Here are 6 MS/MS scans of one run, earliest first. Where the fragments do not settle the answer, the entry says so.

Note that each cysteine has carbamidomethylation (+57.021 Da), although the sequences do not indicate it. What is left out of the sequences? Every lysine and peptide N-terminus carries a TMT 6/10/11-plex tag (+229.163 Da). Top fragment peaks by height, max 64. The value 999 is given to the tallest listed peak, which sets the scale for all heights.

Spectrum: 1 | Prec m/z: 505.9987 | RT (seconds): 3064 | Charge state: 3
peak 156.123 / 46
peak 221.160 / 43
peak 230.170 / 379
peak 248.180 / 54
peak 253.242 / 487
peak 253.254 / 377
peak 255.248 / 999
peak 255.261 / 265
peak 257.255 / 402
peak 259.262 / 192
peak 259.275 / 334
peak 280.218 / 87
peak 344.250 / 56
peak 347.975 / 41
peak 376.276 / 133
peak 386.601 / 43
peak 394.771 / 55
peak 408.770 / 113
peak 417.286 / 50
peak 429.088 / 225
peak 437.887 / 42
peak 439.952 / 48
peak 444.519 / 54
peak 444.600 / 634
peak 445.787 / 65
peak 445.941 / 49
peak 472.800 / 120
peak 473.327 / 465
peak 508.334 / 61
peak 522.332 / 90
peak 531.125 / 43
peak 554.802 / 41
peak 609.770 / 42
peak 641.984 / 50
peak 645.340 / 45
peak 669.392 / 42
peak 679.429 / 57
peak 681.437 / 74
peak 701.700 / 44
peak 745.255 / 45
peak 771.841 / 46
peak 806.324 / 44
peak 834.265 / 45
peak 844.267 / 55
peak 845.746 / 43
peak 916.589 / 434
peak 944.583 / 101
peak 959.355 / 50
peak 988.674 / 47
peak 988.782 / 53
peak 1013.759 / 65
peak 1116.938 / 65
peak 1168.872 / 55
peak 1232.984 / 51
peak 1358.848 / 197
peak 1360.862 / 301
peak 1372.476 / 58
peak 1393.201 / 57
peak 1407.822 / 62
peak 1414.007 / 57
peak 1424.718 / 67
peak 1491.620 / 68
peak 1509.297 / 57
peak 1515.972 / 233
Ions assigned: 376.276 [y1 +K], 473.327 [y2 +P], 408.770 [b3++ +KQT], 944.583 [b4 +Q], 472.800 [b4++], 522.332 [b5++ +V], 916.589 [a4], 1515.972 [p], 230.170 [cleaved tag]
Putative peptide: KQTQVPK
Match confidence: weak, 40%
Competing matches: TQKNIPK (very weak, 5%); another sequence or form (weak, 55%)

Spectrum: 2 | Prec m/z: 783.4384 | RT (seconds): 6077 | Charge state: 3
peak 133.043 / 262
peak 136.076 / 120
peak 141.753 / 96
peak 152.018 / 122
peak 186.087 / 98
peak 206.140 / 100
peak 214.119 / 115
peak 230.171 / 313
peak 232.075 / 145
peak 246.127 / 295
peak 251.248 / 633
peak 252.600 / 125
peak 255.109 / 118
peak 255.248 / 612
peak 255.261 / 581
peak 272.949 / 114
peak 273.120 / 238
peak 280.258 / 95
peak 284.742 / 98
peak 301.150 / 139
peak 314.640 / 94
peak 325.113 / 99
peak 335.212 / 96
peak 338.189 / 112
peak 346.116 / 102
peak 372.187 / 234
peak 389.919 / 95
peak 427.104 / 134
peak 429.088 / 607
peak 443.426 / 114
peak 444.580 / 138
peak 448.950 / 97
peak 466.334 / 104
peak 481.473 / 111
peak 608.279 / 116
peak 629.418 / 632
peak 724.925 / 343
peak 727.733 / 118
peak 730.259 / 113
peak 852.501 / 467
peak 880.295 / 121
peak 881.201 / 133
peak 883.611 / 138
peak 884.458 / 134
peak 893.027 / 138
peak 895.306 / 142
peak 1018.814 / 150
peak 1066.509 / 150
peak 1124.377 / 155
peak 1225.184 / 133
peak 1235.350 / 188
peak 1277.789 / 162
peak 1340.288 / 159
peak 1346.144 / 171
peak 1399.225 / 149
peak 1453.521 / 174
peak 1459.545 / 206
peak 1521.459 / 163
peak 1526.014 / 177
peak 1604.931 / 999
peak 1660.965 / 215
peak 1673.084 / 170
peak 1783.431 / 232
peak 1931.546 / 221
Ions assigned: none made
Putative peptide: not identified

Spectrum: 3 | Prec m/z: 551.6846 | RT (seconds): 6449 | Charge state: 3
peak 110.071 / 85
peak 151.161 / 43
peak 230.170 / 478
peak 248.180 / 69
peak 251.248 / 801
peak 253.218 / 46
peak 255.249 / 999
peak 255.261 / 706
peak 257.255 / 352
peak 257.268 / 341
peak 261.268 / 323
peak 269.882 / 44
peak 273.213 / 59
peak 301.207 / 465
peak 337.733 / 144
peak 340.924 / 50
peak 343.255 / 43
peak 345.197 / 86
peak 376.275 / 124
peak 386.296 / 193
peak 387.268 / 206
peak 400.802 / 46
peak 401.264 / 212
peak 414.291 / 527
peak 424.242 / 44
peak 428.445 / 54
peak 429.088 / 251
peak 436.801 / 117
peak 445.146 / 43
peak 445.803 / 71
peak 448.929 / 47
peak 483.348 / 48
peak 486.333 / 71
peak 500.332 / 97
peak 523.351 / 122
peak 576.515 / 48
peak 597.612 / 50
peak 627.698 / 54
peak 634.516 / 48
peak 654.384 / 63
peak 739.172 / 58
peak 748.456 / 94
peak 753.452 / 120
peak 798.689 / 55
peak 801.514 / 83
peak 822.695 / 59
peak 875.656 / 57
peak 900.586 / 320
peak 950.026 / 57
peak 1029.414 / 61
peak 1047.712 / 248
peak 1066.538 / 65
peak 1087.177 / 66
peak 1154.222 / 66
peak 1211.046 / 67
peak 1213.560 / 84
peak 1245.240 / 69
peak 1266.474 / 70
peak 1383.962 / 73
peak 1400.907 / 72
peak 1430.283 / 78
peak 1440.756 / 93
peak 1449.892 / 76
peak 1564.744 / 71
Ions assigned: 376.275 [y1 +K], 654.384 [y3 +FM], 753.452 [y4 +V], 345.197 [b1 +D], 801.514 [b3 +KV], 401.264 [b3++], 900.586 [b4 +V], 500.332 [b5++ +V], 230.170 [cleaved tag]
Putative peptide: DKVVVFMK
Match confidence: weak, 60%
Competing matches: another sequence or form (weak, 40%)

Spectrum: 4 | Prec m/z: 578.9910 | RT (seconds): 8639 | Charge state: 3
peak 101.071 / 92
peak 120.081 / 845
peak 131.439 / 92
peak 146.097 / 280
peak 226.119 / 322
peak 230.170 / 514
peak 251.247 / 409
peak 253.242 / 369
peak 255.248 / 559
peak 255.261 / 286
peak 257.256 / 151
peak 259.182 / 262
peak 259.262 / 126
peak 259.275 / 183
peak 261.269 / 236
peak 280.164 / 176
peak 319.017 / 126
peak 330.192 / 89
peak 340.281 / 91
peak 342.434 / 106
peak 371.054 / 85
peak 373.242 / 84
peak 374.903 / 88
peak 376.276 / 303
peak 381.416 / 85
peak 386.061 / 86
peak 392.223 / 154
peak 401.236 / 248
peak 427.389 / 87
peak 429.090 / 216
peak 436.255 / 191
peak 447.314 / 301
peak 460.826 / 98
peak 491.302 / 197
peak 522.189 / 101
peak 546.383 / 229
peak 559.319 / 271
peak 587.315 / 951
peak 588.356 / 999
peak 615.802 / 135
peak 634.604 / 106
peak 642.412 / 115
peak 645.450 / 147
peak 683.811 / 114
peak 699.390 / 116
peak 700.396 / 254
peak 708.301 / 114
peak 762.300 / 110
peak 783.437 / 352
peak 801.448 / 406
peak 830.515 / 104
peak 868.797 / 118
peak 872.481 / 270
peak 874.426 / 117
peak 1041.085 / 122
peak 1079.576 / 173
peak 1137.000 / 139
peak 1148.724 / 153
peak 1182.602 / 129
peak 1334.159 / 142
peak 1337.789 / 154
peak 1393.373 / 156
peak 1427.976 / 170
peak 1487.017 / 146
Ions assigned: 376.276 [y1 +K], 491.302 [y2 +D], 588.356 [y3 +P], 401.236 [b2 +GN], 587.315 [b3 +W], 700.396 [b4 +L], 801.448 [b5 +T], 872.481 [b6 +A], 699.390 [y4-NH3], 783.437 [b5-H2O], 373.242 [a2], 559.319 [a3], 101.071 [imm(Q)], 120.081 [imm(F)], 230.170 [cleaved tag]
Putative peptide: GNWLTAFQPDK
Match confidence: very strong, 99%

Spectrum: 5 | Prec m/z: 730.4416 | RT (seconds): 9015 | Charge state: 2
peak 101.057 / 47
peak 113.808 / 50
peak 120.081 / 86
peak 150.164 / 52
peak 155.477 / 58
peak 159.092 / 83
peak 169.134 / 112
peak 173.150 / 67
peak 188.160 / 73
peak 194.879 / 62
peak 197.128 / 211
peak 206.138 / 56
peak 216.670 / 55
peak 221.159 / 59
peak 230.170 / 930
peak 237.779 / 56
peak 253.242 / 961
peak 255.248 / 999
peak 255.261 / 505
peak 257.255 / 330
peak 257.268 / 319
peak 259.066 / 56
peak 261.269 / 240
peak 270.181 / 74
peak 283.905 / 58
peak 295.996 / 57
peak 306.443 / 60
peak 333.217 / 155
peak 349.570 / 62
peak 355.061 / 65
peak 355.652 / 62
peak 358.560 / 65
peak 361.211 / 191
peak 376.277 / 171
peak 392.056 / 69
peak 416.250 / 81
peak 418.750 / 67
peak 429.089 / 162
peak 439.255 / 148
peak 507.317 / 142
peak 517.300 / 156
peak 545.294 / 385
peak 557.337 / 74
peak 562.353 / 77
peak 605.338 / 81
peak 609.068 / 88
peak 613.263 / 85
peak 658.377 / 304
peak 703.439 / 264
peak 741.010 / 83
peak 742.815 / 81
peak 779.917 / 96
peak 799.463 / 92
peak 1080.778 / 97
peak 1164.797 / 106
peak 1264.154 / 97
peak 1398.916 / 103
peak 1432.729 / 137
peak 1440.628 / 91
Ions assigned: 376.277 [y1 +K], 507.317 [y2 +M], 703.439 [y4 +PV], 416.250 [b1 +W], 545.294 [b2 +E], 658.377 [b3 +L], 517.300 [a2], 159.092 [imm(W)], 230.170 [cleaved tag]
Putative peptide: WELVPVMK
Match confidence: moderate, 75%
Competing matches: another sequence or form (very weak, 25%)

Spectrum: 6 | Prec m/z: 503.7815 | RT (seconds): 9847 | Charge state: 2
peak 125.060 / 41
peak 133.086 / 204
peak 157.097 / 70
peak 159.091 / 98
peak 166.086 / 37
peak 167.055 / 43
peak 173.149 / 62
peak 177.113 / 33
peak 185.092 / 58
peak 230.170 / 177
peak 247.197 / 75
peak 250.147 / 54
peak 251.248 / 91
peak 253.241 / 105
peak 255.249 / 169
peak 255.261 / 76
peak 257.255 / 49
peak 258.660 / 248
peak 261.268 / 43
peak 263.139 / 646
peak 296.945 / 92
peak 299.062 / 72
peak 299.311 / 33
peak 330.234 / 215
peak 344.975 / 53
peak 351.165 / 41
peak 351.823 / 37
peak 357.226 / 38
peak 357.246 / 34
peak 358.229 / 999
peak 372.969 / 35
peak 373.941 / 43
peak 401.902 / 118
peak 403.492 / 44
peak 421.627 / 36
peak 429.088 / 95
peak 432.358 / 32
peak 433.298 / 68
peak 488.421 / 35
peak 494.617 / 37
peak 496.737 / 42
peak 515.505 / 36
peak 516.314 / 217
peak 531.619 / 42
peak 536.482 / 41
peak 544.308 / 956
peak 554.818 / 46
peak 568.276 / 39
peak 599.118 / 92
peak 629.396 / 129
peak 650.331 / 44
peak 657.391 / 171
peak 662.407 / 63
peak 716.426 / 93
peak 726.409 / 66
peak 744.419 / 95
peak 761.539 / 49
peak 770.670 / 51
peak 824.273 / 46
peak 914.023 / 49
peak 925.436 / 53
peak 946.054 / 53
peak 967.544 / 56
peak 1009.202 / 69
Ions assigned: none made
Putative peptide: no confident match

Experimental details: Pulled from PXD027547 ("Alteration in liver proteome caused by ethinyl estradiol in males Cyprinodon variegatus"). The biological material was derived from Cyprinodon variegatus. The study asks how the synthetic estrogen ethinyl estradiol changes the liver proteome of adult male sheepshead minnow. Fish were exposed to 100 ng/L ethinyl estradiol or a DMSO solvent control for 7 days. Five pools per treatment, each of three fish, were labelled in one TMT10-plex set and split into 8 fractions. Sample conditions: run type: fraction series; material: liver; sex: male; TMT mix: 5 ethinyl estradiol 100 ng/L pools and 5 solvent control (DMSO) pools; time: 7 days exposure. Cleavage enzyme: trypsin. Acquired on LTQ Orbitrap Elite.